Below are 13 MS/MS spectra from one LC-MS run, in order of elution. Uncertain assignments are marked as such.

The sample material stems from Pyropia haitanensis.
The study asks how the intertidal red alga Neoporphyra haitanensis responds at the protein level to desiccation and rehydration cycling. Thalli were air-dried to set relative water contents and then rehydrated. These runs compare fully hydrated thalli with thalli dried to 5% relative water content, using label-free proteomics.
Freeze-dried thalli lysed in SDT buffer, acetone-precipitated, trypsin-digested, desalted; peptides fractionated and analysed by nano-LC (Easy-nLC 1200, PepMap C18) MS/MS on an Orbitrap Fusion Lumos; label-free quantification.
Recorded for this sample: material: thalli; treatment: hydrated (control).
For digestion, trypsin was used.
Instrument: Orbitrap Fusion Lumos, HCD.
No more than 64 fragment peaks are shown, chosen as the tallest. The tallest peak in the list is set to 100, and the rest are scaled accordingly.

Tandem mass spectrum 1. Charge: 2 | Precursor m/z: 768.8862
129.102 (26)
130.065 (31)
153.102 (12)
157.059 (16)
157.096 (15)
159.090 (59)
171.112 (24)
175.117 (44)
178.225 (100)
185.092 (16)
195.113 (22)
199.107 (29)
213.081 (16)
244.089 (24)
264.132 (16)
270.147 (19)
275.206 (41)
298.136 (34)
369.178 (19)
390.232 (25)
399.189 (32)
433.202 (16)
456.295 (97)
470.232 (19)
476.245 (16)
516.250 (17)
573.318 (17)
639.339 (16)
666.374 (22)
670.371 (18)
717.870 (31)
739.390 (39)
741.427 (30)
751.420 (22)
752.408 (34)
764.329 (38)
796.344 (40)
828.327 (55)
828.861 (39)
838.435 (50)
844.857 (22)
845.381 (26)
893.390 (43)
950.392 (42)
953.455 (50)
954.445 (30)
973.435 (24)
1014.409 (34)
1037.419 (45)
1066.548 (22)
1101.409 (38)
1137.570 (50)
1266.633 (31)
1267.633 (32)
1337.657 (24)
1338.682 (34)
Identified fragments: 275.206: y2+ +KK | 390.232: y3+ +D | 666.374: y5+ +YI | 838.435: y7+ +GD | 953.455: y8+ +D | 1066.548: y9+ +I | 1137.570: y10+ +A | 1266.633: y11+ +E | 1337.657: y12+ +A | 717.870: y13++ +P | 199.107: b2+ +TP | 270.147: b3+ +A | 399.189: b4+ +E | 470.232: b5+ +A | 129.102: y1-H2O+ | 171.112: a2+ | 369.178: internal-PAEA | 1267.633: y11+ isotope
Peptide call: TPAEAIDGDYIDKK with an M+1 precursor
Reliability: 99%
Also possible: none
Bond coverage: 10 of 13

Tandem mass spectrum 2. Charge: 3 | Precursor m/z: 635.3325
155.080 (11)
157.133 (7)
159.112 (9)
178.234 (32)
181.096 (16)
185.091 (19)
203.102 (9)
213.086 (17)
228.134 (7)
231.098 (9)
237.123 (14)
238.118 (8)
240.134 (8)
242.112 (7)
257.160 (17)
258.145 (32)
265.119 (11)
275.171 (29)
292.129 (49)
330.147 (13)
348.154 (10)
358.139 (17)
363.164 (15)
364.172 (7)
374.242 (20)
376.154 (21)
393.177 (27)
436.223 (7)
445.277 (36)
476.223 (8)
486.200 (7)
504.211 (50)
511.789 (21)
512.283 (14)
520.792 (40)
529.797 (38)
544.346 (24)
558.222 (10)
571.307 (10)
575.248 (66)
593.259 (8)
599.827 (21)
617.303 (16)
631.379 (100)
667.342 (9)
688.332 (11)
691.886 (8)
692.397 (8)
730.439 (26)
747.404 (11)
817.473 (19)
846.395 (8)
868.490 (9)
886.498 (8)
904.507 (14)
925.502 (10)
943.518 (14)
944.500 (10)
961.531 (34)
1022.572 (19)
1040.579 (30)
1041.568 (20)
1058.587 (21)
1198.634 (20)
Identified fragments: 275.171: y2+ +QK | 374.242: y3+ +V | 445.277: y4+ +A | 544.346: y5+ +V | 631.379: y6+ +S | 730.439: y7+ +V | 817.473: y8+ +S | 904.507: y9+ +S | 961.531: y10+ +G | 1058.587: y11+ +P | 529.797: y11++ | 571.307: y12++ +T[Dehydrated] | 1198.634: y13+ +G | 599.827: y13++ | 691.886: y15++ +AL | 231.098: b2+ +ET | 593.259: b5+ +YQA | 846.395: b8+ +LGT[Dehydrated] | 257.160: y2-H2O+ | 258.145: y2-NH3+ | 886.498: y9-H2O+ | 943.518: y10-H2O+ | 944.500: y10-NH3+ | 1040.579: y11-H2O+ | 1041.568: y11-NH3+ | 520.792: y11-H2O++ | 747.404: y16-NH3++ | 213.086: b2-H2O+ | 376.154: b3-H2O+ | 504.211: b4-H2O+ | 575.248: b5-H2O+ | 688.332: b6-H2O+ | 203.102: a2+ | 155.080: internal-PG | 181.096: internal-T[Dehydrated]P | 228.134: internal-VQ | 237.123: internal-TY-CO | 238.118: internal-GT[Dehydrated]P | 242.112: internal-PGS | 265.119: internal-TY | 292.129: internal-YQ | 363.164: internal-YQA | 393.177: internal-TYQ
Peptide call: ETYQALGT[Dehydrated]PGSSVSVAVQK
Reliability: 65%
Also possible: ETYQALGTPGS[Dehydrated]SVSVAVQK (prob. 15%); something unlisted (prob. 20%)

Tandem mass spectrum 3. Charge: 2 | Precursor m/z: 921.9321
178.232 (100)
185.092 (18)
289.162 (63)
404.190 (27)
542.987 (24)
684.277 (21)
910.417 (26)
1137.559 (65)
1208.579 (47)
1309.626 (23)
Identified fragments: 289.162: y3+ +GGR | 404.190: y4+ +N[Deamidated] | 910.417: y8+ | 1137.559: y11+ +GAV | 1208.579: y12+ +A | 1309.626: y13+ +T
Peptide call: AEMTTTAGAVYLTEN[Deamidated]GGR
Reliability: 90%
Also possible: none
Error: +1.7 ppm
Bond coverage: 6 of 17

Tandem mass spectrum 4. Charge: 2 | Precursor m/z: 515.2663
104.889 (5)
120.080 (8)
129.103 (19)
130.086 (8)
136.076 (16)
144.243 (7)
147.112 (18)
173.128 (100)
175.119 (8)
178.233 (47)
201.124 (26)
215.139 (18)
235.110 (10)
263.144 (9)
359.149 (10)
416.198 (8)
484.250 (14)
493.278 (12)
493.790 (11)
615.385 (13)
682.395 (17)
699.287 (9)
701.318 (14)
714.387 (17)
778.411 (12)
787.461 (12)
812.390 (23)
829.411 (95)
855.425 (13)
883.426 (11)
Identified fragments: 147.112: y1+ +K | 714.387: y6+ | 829.411: y7+ +D | 201.124: b2+ +TV | 699.287: b6+ | 812.390: b7+ +I | 883.426: b8+ +A | 129.103: y1-H2O+ | 130.086: y1-NH3+ | 173.128: a2+ | 855.425: a8+ | 120.080: imm. F
Peptide call: TVDFDVIAK and a sodium ion in place of a proton (+21.982 Da), position not fixed by the fragments
Reliability: 90%
Also possible: none

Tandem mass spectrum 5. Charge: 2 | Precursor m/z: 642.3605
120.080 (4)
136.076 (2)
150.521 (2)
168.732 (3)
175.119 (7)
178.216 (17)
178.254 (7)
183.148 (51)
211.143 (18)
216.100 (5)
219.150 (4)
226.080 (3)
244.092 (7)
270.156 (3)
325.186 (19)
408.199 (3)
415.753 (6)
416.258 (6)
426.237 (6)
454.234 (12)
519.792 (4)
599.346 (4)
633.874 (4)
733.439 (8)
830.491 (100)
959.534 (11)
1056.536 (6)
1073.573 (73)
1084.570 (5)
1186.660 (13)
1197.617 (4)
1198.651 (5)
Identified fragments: 175.119: y1+ +R | 416.258: y3+ +LQ | 733.439: y6+ +GFL | 830.491: y7+ +P | 415.753: y7++ | 959.534: y8+ +E | 1073.573: y9+ +N | 1186.660: y10+ +I | 211.143: b2+ +PI | 325.186: b3+ +N | 454.234: b4+ +E | 1056.536: y9-NH3+ | 183.148: a2+ | 426.237: a4+ | 216.100: internal-NE-CO | 226.080: internal-NE-H2O | 244.092: internal-NE | 120.080: imm. F
Peptide call: PINEPGFLLQR
Reliability: 99%
Also possible: none
Error: +2.4 ppm
Bond coverage: 7 of 10

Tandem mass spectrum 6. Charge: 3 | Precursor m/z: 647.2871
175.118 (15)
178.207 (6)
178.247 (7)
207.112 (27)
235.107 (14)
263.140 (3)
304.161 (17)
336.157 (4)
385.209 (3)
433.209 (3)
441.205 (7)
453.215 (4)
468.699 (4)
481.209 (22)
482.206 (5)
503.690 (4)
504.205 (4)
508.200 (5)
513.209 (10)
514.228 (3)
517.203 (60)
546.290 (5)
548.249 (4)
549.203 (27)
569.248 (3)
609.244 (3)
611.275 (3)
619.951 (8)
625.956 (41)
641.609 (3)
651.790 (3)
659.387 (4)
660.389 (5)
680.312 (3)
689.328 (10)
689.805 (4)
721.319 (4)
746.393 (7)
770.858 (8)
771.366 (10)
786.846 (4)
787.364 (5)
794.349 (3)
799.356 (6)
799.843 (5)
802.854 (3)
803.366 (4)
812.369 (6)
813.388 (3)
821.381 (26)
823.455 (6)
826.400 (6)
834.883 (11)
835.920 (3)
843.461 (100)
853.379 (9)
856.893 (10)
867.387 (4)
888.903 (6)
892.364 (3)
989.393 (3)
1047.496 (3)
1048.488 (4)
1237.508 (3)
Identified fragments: 175.118: y1+ +R | 304.161: y2+ +E | 433.209: y3+ +E | 546.290: y4+ +L | 746.393: y6+ +SI | 843.461: y7+ +P | 721.319: y13++ | 802.854: y14++ +Y | 853.379: y15++ +T | 888.903: y16++ +A | 235.107: b2+ +YA | 336.157: b3+ +T | 770.858: y14-CH4SO++ | 794.349: y14-NH3++ | 821.381: y15-CH4SO++ | 856.893: y16-CH4SO++ | 481.209: b4-H2O+ | 207.112: a2+ | 625.956: precursor-CH4SO+++ | 641.609: precursor-NH3+++ | 771.366: y14-CH4SO++ isotope
Peptide call: YATYGM[Oxidation]LAGDPSILEER + a calcium ion in place of two protons (+37.947 Da) (site open)
Reliability: 90%
Also possible: none

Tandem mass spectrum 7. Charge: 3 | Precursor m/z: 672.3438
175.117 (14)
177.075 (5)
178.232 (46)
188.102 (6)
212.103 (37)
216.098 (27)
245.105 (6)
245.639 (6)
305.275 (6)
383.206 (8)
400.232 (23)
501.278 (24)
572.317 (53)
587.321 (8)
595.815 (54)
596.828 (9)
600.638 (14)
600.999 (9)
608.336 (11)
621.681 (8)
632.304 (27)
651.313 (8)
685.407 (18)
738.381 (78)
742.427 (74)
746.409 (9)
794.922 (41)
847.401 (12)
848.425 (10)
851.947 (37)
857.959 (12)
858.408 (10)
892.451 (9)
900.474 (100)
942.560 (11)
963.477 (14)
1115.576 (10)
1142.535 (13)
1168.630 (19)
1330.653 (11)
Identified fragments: 175.117: y1+ +R | 400.232: y3+ +PQ | 501.278: y4+ +T | 572.317: y5+ +A | 685.407: y6+ +L | 742.427: y7+ +G | 942.560: y9+ +SL | 1168.630: y11+ +PE | 738.381: y14++ +GLD[Cation:Na] | 794.922: y15++ +I | 851.947: y16++ +N | 900.474: y17++ +P | 216.098: b2+ +TN | 847.401: b8+ | 1330.653: b13+ | 383.206: y3-NH3+ | 1142.535: b11-H2O+ | 188.102: a2+ | 212.103: internal-NP | 632.304: internal-PNIGLD[Cation:Na]
Peptide call: TNPNIGLDPESLGLATPQR and a sodium ion in place of a proton (+21.982 Da), position not fixed by the fragments
Reliability: 90%
Also possible: none

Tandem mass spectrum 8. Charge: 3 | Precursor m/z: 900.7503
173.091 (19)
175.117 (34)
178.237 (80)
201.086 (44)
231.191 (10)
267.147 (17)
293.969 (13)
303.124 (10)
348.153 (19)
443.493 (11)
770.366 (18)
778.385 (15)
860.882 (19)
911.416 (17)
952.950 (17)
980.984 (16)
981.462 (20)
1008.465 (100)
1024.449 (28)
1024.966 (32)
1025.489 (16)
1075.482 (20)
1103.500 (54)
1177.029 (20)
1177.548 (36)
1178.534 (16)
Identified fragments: nothing assigned
Peptide call: not identified

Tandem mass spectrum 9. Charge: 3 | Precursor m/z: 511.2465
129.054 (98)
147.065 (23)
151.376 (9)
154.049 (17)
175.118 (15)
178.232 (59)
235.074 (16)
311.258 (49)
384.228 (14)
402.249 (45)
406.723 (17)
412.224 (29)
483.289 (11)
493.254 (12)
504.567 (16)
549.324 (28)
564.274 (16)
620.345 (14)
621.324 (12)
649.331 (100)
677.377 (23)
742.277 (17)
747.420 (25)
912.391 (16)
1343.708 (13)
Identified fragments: 175.118: y1+ +R | 402.249: y4+ +GGI | 549.324: y5+ +F | 620.345: y6+ +A | 677.377: y7+ +G | 564.274: y11++ | 649.331: y13++ +GL | 235.074: b2+ +SM[Oxidation] | 742.277: b7+ | 912.391: b9+ +LG
Peptide call: SM[Oxidation]GLEADLGAFGGIR and a sodium ion in place of a proton (+21.982 Da), position not fixed by the fragments
Reliability: 90%
Also possible: none

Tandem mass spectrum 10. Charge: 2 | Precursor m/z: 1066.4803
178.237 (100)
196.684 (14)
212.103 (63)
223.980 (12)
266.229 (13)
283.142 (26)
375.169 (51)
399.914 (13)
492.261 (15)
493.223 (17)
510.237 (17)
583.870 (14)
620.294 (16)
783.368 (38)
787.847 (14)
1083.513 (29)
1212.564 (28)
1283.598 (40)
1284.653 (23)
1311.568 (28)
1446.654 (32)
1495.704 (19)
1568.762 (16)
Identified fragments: 783.368: y6+ | 1083.513: y9+ +SNV | 1212.564: y10+ +E | 1283.598: y11+ +A | 1446.654: y12+ +Y | 283.142: a2+
Peptide call: YFPNYYAESNVFQDVM[Oxidation]K with an M+1 precursor
Reliability: 90%
Also possible: none
Bond coverage: 5 of 16

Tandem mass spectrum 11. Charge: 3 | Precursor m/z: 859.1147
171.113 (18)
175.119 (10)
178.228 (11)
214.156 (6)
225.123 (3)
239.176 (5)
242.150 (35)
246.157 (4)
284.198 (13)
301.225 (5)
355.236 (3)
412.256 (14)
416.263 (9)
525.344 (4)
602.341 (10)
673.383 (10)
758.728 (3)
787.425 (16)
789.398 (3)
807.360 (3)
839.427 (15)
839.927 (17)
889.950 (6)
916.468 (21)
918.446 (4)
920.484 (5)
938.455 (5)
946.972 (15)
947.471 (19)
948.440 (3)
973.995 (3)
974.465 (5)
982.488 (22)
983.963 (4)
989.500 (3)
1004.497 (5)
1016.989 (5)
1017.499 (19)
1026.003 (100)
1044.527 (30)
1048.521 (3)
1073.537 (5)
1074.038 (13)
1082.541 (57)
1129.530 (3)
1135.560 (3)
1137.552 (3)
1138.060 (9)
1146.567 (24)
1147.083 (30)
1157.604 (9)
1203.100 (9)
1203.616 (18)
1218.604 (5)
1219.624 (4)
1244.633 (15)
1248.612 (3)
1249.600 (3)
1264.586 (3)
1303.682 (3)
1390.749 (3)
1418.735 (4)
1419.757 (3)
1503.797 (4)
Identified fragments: nothing assigned
Peptide call: unidentified

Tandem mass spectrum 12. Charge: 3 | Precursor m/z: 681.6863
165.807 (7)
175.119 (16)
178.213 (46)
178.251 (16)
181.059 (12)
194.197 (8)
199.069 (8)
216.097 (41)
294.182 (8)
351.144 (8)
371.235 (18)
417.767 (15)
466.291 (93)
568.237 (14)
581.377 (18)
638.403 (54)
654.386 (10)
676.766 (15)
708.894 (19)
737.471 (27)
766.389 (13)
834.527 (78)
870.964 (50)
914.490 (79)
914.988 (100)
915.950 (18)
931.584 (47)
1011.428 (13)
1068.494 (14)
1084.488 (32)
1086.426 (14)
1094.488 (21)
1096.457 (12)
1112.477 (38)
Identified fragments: 175.119: y1+ +R | 371.235: y3+ +PV | 581.377: y5+ +PL | 638.403: y6+ +G | 737.471: y7+ +V | 834.527: y8+ +P | 417.767: y8++ | 931.584: y9+ +P | 466.291: y9++ | 870.964: y16++ | 914.490: y17++ +S | 216.097: b2+ +SQ | 1011.428: b9+ | 1112.477: b10+ +T | 199.069: b2-NH3+ | 1084.488: a10+ | 294.182: internal-PPV | 914.988: y17++ isotope
Peptide call: SQSPIDVMMTPPVGPLPVR with a sodium ion in place of a proton (+21.982 Da); the site is not settled
Reliability: 90%
Also possible: none

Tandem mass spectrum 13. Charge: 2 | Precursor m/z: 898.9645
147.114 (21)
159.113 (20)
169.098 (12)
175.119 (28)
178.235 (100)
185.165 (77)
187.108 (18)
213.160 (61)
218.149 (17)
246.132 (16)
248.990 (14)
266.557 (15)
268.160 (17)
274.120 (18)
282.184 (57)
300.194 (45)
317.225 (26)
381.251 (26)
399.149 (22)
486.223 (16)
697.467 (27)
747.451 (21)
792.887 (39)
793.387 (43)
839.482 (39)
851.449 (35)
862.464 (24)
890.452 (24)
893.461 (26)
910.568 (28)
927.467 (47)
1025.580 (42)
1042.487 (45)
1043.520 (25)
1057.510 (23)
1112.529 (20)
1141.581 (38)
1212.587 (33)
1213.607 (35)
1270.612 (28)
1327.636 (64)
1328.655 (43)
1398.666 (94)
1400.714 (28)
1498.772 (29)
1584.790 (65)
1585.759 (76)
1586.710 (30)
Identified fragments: 147.114: y1+ +K | 218.149: y2+ +A | 1042.487: y10+ | 1141.581: y11+ +V | 1212.587: y12+ +A | 1327.636: y13+ +D | 1398.666: y14+ +A | 1584.790: y16+ +SV | 792.887: y16++ | 213.160: b2+ +IV | 300.194: b3+ +S | 282.184: b3-H2O+ | 381.251: b4-H2O+ | 185.165: a2+ | 890.452: precursor-NH3++ | 159.113: internal-VS-CO | 169.098: internal-VS-H2O | 187.108: internal-VS | 793.387: y16++ isotope
Peptide call: IVSVADAVDFIAGNANAK with a sodium ion in place of a proton (+21.982 Da) (unlocalised)
Reliability: 90%
Also possible: none